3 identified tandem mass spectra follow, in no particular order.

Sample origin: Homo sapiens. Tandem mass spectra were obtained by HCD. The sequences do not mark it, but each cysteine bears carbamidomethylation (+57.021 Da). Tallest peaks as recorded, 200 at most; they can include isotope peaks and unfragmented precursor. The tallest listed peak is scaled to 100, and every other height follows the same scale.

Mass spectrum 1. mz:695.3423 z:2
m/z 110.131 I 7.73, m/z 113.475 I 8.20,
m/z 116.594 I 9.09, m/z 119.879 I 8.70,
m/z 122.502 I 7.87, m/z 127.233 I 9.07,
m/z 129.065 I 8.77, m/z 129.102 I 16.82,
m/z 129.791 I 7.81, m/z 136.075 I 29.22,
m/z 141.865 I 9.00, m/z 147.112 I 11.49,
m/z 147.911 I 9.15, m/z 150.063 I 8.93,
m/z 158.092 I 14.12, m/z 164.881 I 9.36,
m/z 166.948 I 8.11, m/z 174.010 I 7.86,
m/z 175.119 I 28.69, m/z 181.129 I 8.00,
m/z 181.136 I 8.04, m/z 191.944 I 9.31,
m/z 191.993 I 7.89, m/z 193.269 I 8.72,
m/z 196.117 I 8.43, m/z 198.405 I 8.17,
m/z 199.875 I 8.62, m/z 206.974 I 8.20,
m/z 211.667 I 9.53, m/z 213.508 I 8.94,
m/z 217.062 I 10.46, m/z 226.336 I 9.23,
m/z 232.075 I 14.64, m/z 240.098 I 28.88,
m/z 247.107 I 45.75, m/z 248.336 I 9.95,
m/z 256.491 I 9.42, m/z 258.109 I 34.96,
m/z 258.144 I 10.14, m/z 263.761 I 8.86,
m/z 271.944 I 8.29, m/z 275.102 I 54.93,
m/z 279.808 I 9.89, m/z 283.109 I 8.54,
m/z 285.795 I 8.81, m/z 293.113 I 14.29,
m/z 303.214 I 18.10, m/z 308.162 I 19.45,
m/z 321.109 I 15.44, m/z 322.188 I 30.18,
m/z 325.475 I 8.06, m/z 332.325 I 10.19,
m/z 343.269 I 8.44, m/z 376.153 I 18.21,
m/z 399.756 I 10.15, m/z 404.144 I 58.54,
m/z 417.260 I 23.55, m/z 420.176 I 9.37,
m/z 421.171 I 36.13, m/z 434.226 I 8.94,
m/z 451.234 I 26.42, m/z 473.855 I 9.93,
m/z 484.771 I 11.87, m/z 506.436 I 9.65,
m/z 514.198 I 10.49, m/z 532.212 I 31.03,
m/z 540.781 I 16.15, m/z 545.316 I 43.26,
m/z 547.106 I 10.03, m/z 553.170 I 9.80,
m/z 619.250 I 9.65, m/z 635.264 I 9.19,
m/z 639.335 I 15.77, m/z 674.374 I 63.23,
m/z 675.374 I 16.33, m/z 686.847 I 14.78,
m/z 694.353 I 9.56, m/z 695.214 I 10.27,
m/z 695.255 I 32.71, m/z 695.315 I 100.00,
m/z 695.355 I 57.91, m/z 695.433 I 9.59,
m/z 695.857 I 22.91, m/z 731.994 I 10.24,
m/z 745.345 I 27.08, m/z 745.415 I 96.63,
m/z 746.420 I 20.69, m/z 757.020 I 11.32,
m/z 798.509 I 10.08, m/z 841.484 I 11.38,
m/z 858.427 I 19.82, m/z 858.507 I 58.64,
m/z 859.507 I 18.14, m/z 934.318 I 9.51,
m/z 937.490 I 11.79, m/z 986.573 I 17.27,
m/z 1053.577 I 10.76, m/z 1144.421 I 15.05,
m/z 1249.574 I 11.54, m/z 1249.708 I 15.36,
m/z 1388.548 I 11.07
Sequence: [Gln->pyro-Glu]-QYEQLAEQNRK
How sure: 99%
Formula: C59H92N18O21
Monoisotopic mass: 1388.6684 Da
Explained intensity: 23%
Stretches of unproven order: Q1-Y2, L5-E7
Labelled peaks: 404.14 b(3), 275.10 b(2), 247.11 a(2), 545.32 y(4), 421.17 int YEQ, 532.21 b(4), 136.08 imm(Y), 417.26 y(3), 376.15 a(3), 303.21 y(2), 129.10 y(1)-H2O, 484.77 y(8)-H2O^2, 147.11 y(1), 514.20 b(4)-H2O

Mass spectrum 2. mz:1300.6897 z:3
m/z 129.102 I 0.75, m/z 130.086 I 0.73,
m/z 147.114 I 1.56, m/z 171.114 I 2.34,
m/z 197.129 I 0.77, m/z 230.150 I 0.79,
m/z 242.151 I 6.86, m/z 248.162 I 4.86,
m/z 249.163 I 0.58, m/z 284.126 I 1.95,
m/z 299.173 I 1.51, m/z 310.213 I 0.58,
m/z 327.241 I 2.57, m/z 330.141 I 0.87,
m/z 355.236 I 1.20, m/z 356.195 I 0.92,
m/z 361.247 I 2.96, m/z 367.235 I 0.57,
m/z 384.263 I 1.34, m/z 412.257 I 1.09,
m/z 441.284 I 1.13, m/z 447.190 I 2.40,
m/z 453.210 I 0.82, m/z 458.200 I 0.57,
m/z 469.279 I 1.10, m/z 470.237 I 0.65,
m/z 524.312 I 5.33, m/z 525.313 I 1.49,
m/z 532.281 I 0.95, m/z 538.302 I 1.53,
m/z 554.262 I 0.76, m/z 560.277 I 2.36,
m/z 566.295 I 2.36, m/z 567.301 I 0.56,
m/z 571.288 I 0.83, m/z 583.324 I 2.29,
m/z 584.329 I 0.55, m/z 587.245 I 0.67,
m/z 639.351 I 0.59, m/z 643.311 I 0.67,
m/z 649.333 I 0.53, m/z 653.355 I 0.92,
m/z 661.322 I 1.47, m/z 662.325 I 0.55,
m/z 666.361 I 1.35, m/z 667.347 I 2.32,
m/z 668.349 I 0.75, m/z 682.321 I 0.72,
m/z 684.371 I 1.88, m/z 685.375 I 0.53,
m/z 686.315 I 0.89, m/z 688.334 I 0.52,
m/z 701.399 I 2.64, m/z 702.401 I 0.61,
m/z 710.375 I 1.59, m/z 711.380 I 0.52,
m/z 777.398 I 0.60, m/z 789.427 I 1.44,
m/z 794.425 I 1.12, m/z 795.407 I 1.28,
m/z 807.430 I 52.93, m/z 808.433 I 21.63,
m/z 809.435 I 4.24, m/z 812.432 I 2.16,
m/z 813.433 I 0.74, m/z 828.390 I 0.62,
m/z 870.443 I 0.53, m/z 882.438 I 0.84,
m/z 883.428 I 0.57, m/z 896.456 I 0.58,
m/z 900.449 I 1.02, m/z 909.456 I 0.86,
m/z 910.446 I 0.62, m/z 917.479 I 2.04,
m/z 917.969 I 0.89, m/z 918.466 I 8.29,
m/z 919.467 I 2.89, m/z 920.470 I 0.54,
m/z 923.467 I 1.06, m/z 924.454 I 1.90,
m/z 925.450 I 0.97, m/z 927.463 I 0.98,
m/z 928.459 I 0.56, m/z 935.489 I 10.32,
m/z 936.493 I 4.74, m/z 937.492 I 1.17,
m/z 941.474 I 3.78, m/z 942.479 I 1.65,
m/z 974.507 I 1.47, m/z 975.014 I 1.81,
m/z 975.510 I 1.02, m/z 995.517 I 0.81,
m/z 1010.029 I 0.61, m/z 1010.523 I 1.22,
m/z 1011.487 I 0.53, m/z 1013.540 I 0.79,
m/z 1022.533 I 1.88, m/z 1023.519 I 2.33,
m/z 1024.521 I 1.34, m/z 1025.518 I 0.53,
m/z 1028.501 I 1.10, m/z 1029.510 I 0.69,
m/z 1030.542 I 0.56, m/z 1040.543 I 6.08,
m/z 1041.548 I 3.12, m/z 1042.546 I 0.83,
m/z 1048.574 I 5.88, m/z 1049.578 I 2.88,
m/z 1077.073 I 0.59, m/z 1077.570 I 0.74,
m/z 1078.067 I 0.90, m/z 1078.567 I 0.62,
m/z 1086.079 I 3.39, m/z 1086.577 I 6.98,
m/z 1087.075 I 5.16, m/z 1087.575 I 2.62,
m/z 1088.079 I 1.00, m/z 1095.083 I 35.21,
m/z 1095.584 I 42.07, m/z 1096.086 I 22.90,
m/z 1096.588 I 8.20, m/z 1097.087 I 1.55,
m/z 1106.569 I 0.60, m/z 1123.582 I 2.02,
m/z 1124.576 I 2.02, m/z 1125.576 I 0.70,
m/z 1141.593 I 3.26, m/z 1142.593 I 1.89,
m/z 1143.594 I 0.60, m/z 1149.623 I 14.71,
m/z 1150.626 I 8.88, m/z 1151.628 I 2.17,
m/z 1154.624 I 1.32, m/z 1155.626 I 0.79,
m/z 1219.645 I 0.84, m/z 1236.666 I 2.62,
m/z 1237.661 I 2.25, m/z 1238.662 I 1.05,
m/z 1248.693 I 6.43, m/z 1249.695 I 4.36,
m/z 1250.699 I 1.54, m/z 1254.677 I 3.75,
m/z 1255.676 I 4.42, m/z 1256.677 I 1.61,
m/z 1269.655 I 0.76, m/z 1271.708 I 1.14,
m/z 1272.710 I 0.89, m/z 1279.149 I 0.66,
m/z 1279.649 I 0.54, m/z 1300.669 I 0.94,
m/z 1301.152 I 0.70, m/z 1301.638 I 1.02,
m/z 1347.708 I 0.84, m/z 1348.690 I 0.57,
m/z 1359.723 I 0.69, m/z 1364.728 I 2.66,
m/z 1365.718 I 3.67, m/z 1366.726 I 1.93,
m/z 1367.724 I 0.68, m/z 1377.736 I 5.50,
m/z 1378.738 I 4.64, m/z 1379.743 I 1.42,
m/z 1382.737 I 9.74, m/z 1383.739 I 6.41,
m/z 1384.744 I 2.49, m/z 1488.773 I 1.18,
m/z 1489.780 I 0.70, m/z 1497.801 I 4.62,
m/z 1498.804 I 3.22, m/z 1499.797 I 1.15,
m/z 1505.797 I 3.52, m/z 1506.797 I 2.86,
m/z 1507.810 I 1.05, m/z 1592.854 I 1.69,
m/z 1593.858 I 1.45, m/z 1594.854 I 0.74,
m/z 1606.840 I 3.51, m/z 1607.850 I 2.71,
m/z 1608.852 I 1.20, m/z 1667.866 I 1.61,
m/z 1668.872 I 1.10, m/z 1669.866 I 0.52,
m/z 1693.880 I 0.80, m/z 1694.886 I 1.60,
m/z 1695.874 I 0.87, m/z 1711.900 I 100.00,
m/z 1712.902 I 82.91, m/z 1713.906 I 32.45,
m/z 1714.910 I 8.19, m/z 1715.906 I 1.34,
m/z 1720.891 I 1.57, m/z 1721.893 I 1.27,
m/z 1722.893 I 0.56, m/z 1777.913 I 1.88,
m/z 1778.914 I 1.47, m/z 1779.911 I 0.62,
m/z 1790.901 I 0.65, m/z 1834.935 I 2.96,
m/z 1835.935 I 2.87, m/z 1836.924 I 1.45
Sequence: [Acetyl]-VKSVQVKLGDSWDVKLGALGGNTQEVTLQPGEYITK
How sure: 90%
Formula: C174H283N45O56
Monoisotopic mass: 3899.0680 Da
Explained intensity: 49%
Stretches of unproven order: V1-L8, G9-K15, L16-G17
Labelled peaks: 807.43 y(7), 1095.58 y(21)^2+i, 1095.08 y(21)^2, 1096.09 y(21)^2+2i, 808.43 y(7)+i, 1149.62 y(10), 935.49 y(8), 1150.63 y(10)+i, 918.47 y(8)-NH3, 1096.59 y(21)^2+3i, 1086.58 y(21)-NH3^2, 242.15 int LQ, 1248.69 y(11), 1048.57 y(9), 1377.74 y(12), 524.31 y(4), 1087.08 y(21)-NH3^2+i, 248.16 y(2), 936.49 y(8)+i, 1378.74 y(12)+i, 1249.70 y(11)+i, 809.44 y(7)+2i, 1505.80 y(13), 1606.84 y(14), 1086.08 y(21)-H2O^2, 361.25 y(3), 1834.94 y(17), 919.47 y(8)-NH3+i, 1049.58 y(9)+i, 1835.94 y(17)+i, 1506.80 y(13)+i, 1607.85 y(14)+i, 1087.58 y(21)-NH3^2+2i, 447.19 int PGEY, 560.28 int PGEYI, 171.11 int LG, 1151.63 y(10)+2i, 917.48 y(8)-H2O, 284.13 int PGE, 1777.91 y(16), 975.01 y(18)^2+i, 710.38 y(6), 1720.89 y(15), 147.11 y(1), 1250.70 y(11)+2i, 299.17 int GALG, 525.31 y(4)+i, 974.51 y(18)^2, 1778.91 y(16)+i, 661.32 int PGEYIT, 1836.92 y(17)+2i, 789.43 y(7)-H2O, 1379.74 y(12)+2i, 795.41 y(14)-NH3^2, 1721.89 y(15)+i, 1010.52 y(19)^2+i, 355.24 int LGAL, 1608.85 y(14)+2i, 1488.77 y(28)^2, 937.49 y(8)+2i, 1507.81 y(13)+2i, 975.51 y(18)^2+2i, 1088.08 y(21)-NH3^2+3i, 653.36 y(5), 917.97 y(17)^2, 330.14 int GGNT, 909.46 y(17)-NH3^2, 230.15 y(2)-H2O, 129.10 y(1)-H2O, 130.09 y(1)-NH3, 1359.72 y(12)-H2O, 1779.91 y(16)+2i, 1010.03 y(19)^2, 249.16 y(2)+i, 1722.89 y(15)+2i, 662.33 int PGEYIT+i, 920.47 y(8)-NH3+2i, 711.38 y(6)+i

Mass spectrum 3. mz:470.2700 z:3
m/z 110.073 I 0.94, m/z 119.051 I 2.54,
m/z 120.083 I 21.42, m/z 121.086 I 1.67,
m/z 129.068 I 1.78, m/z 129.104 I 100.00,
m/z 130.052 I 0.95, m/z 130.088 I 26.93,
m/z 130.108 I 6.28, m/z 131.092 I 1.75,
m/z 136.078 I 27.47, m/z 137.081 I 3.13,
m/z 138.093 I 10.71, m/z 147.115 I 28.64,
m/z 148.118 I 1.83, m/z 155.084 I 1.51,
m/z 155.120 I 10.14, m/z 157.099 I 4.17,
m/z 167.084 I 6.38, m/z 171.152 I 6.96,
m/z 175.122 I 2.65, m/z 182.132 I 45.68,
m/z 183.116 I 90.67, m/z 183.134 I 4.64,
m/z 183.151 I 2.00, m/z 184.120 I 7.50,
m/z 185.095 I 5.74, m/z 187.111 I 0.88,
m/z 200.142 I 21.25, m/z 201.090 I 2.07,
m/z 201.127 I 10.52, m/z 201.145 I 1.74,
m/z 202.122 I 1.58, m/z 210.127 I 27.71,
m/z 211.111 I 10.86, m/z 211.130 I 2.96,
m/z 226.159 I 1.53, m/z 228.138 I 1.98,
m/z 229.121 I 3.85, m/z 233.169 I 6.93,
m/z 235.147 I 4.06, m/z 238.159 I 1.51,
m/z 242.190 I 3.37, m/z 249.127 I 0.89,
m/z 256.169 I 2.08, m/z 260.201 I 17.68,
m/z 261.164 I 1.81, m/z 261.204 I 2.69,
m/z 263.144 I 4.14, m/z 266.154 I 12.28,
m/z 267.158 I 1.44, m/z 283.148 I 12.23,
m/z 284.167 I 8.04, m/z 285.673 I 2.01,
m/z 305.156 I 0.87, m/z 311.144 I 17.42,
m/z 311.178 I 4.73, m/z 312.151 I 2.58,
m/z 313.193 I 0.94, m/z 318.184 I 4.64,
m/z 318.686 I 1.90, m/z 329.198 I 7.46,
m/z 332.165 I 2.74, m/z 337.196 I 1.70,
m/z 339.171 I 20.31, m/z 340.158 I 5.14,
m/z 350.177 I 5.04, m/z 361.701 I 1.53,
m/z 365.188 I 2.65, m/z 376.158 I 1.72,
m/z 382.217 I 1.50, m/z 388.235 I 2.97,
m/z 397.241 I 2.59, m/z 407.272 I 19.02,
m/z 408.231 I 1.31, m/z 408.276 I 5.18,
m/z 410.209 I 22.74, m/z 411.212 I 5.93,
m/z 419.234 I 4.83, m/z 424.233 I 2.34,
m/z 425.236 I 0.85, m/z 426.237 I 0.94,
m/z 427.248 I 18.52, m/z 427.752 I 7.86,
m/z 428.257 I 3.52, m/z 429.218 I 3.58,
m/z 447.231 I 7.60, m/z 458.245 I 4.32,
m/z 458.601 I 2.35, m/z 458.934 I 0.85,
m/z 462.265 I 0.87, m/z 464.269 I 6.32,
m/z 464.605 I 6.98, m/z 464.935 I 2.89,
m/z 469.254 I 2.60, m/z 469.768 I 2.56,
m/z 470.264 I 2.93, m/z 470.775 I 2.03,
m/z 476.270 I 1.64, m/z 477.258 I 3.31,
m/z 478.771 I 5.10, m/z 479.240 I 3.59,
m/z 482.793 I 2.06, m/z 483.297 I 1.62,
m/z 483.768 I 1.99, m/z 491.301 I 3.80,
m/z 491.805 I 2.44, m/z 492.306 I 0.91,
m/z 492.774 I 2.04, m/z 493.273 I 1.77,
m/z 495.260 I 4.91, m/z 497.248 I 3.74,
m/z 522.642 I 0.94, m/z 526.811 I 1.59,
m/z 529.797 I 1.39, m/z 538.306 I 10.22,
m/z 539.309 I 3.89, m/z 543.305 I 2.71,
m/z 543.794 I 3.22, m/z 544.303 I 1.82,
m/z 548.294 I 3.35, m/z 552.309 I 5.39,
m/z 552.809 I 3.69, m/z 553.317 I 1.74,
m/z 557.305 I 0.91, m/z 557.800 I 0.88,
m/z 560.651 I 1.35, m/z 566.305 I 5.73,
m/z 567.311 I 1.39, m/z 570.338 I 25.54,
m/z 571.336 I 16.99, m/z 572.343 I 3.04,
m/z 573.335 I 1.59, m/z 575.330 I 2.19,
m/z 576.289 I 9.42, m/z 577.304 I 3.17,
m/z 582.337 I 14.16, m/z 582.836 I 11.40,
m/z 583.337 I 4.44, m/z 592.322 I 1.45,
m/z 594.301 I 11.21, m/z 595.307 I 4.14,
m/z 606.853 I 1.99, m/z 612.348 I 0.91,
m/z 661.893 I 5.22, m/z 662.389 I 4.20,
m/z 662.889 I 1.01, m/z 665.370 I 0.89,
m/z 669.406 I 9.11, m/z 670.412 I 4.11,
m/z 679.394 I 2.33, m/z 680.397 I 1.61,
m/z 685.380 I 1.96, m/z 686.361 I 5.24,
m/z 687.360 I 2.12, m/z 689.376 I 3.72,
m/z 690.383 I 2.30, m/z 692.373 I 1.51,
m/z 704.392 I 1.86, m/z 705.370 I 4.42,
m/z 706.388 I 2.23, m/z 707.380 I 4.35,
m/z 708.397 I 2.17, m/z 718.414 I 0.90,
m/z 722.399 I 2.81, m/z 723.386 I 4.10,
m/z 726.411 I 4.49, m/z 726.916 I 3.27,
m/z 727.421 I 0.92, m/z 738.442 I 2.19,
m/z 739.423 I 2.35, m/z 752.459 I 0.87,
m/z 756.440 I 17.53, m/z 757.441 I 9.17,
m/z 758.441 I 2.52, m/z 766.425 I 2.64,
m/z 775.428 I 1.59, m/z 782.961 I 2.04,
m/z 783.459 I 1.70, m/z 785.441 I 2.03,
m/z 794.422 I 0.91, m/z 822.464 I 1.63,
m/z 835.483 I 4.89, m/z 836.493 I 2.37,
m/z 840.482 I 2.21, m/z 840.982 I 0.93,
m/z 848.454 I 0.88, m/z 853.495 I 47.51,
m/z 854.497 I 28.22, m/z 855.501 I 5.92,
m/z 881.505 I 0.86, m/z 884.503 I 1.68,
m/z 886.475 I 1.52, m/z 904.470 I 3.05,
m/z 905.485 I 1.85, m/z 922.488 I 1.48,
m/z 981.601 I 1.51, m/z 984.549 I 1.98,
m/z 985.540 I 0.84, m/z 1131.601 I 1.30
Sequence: QVEAKPSVYFIK
How sure: 99%
Formula: C67H105N15O18
Monoisotopic mass: 1407.7762 Da
Explained intensity: 66%
Stretches of unproven order: Q1-V2, E3-A4
Labelled peaks: 129.10 y(1)-H2O, 853.50 y(7), 147.12 y(1), 854.50 y(7)+i, 210.13 b(2)-H2O, 136.08 imm(Y), 130.09 y(1)-NH3, 570.34 y(4), 410.21 b(4)-H2O, 120.08 imm(F), 200.14 a(2), 339.17 b(3)-H2O, 407.27 y(3), 427.25 y(7)^2, 260.20 y(2), 756.44 y(6), 311.14 int YF, 571.34 y(4)+i, 582.34 y(10)-H2O^2, 266.15 int PSV-H2O, 283.15 int YF-CO, 582.84 y(10)-H2O^2+i, 594.30 int PSVYF, 211.11 b(2)-NH3, 201.13 int VE-CO, 538.31 b(5)-H2O, 757.44 y(6)+i, 669.41 y(5), 284.17 int PSV, 427.75 y(7)^2+i, 447.23 int PSVY, 464.61 precursor-H2O^3+i, 233.17 int FI-CO, 167.08 int PS-H2O, 464.27 precursor-H2O^3, 130.11 y(1)-H2O+i, 411.21 b(4)-H2O+i, 855.50 y(7)+2i, 185.10 int PS, 566.31 b(10)-H2O^2, 408.28 y(3)+i, 340.16 b(3)-NH3, 350.18 int SVY, 835.48 y(7)-H2O, 318.18 b(6)-H2O^2, 583.34 y(10)-H2O^2+2i, 157.10 int PS-CO, 595.31 int PSVYF+i, 263.14 int VY, 670.41 y(5)+i, 235.15 int VY-CO, 539.31 b(5)-H2O+i, 229.12 int VE, 491.30 y(8)^2, 497.25 int SVYF, 428.26 int VEAK, 242.19 y(2)-H2O, 137.08 imm(Y)+i, 572.34 y(4)+2i, 211.13 b(2)-H2O+i, 722.40 b(7)-H2O, 332.17 int SVY-H2O, 261.20 y(2)+i, 312.15 int YF+i, 758.44 y(6)+2i, 491.81 y(8)^2+i, 836.49 y(7)-H2O+i, 201.09 int EA, 492.77 b(9)-H2O^2, 285.67 y(4)^2, 228.14 b(2), 318.69 b(6)-H2O^2+i, 148.12 y(1)+i, 261.16 int FI, 493.27 b(9)-H2O^2+i, 131.09 y(1)-NH3+i, 201.15 a(2)+i, 121.09 imm(F)+i, 226.16 int KP, 361.70 b(7)-H2O^2, 267.16 int PSV-H2O+i, 1131.60 b(10)-H2O, 313.19 int KPS, 492.31 y(8)^2+2i, 187.11 int SV